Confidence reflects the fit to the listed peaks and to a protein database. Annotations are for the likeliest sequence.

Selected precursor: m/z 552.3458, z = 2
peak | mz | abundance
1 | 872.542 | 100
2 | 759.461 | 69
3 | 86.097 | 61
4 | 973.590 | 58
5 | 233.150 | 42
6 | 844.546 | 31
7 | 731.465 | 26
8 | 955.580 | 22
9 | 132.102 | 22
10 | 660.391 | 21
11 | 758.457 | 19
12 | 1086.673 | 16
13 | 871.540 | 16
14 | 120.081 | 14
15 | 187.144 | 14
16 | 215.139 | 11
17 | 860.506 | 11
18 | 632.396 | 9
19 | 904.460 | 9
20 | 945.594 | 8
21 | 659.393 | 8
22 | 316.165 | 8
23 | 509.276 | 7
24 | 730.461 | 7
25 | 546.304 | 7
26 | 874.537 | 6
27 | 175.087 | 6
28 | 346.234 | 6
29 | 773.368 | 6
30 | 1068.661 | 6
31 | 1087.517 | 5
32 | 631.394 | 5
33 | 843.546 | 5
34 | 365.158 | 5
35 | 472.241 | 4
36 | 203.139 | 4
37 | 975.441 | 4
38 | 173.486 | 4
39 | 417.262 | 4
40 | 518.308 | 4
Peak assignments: {"imm(L/I)": 86.097, "imm(F)": 120.081, "y1": 132.102, "y2-H2O": 215.139, "y2": 233.150, "y3": 346.234, "b3": 417.262, "a4": 518.308, "b4": 546.304, "a5": 631.394, "b5": 659.393, "a6": 730.461, "b6": 758.457, "a7": 843.546, "b7": 871.540}
Ranking:
- FLRELVITI (99%)
Mods: none
Calculated monoisotopic mass: 1102.6750 Da
Share of listed intensity explained: 33%
Bond coverage: 6 of 8
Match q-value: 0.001
Protein match: PIH1 domain-containing protein 1 (PIH1D1, Q9NWS0)
Residues: 137-145
Taxon: Homo sapiens
Neutral mass: 1102.677 Da
Stretches of unproven order: F1-R3

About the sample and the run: The sample was prepared from Homo sapiens. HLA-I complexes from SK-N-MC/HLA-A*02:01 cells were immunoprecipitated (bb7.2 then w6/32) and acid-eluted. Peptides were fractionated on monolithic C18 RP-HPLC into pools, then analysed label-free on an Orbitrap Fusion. Sample details: run type: fraction series; strain: SK-N-MC expressing HLA-A*02:01; material: cells; health: Ewing sarcoma; treatment: untreated; extract: HLA class I peptides (bb7.2 immunoprecipitation); fraction: 10. Protease: none. The instrument was Orbitrap Fusion.